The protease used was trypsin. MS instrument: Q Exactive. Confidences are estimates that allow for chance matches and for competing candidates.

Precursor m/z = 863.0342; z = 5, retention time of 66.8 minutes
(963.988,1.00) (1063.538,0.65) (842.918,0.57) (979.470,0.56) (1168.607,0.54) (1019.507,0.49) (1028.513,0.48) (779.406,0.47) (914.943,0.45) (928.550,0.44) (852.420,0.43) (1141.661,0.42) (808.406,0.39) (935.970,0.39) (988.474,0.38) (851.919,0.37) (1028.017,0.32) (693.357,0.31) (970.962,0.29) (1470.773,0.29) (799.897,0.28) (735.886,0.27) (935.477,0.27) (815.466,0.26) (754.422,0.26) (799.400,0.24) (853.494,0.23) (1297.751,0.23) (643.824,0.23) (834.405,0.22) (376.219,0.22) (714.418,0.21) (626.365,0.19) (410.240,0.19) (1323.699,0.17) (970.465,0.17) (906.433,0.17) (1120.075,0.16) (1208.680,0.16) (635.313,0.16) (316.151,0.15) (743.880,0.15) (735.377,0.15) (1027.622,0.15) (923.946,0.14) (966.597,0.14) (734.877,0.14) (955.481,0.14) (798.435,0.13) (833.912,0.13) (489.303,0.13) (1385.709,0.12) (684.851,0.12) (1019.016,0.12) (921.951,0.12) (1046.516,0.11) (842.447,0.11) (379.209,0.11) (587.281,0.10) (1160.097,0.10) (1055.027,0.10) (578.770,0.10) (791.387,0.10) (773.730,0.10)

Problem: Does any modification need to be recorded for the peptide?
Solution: No modification to report.

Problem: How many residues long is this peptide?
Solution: A total of 38 residues.

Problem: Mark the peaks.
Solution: 376.219 = y(3); 379.209 = b(3); 410.240 = PLAQ internal; 489.303 = y(4); 578.770 = b(10)-NH3++; 587.281 = b(10)++; 626.365 = y(5); 635.313 = b(11)-NH3++; 643.824 = b(11)++; 684.851 = b(12)-NH3++; 693.357 = b(12)++; 734.877 = b(13)-H2O++; 735.377 = b(13)-H2O++ isotope; 735.886 = y(12)++; 743.880 = b(13)++; 754.422 = y(6); 779.406 = y(21)+++; 799.400 = b(14)-H2O++; 799.897 = b(14)-NH3++; 808.406 = b(14)++; 842.447 = y(14)++; 842.918 = b(15)-H2O++; 851.919 = b(15)++; 852.420 = b(15)++ isotope; 853.494 = y(7); 935.477 = y(16)++; 935.970 = y(16)++ isotope; 955.481 = y(17)-NH3++; 963.988 = y(17)++; 979.470 = b(17)-H2O++; 988.474 = b(17)++; 1019.016 = y(18)-H2O++; 1019.507 = y(18)-NH3++; 1028.017 = y(18)++; 1028.513 = y(18)++ isotope; 1055.027 = y(19)-NH3++; 1063.538 = y(19)++; 1120.075 = y(20)++; 1160.097 = y(21)-NH3++; 1168.607 = y(21)++; 1208.680 = y(10); 1323.699 = y(11); 1385.709 = b(12); 1470.773 = y(12)

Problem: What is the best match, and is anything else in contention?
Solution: QLHAWNATHNIVTESWSPLAQGGENVFDNQLVQHLTQK
Conf.: 99%
Not ruled out: n/a
Probable co-eluting peptide: SVELGVNVITPLISER, 2+, precursor 863.49. Ions: 316.151 = b(3); 714.418 = y(6); 798.435 = b(8); 815.466 = y(7); 928.550 = y(8); 1027.622 = y(9); 1141.661 = y(10); 1297.751 = y(12)